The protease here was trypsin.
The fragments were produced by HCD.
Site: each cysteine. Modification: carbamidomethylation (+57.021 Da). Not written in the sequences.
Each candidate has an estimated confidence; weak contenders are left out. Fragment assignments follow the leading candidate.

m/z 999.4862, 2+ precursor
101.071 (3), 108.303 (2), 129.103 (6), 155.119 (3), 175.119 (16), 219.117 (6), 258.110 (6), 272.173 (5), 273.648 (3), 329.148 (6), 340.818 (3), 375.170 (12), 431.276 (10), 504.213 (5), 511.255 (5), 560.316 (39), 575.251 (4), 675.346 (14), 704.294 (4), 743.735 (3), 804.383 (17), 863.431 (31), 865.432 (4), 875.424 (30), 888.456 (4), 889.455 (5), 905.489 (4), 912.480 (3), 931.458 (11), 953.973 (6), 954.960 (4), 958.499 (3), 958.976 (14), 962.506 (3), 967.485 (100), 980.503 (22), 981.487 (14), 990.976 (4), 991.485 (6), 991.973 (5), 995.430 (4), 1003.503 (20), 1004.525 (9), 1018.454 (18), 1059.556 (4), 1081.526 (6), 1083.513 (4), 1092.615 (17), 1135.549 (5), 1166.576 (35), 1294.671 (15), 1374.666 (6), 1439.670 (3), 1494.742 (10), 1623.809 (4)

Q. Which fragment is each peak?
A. 175.12 is y1 | 431.28 is y3 | 560.32 is y4 | 675.35 is y5 | 804.38 is y6 | 875.42 is y7 | 1003.50 is y8 | 1166.58 is y9 | 1294.67 is y10 | 1494.74 is y12 | 1623.81 is y13 | 375.17 is b3 | 504.21 is b4 | 575.25 is b5 | 704.29 is b6 | 511.26 is b5-CH4SO | 931.46 is b8-CH4SO | 1059.56 is b9-CH4SO | 1374.67 is b12-CH4SO | 219.12 is a2 | 967.49 is parent-CH4SO 2+ | 990.98 is parent-NH3 2+ | 258.11 is QE internal | 329.15 is QEA internal | 101.07 is imm(Q) | 991.49 is parent-NH3 2+ iso1

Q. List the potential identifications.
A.
  M(ox)VQEAEKYKAEDEKQR 0.99

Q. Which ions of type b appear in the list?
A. b3, b4, b5 and b6.

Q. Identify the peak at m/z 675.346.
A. The m/z 675.346 peak is y5, meaning the last 5 residues (DEKQR), charge 1+.

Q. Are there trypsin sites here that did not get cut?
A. Yes; the enzyme missed 3, after K7, K9 and K14.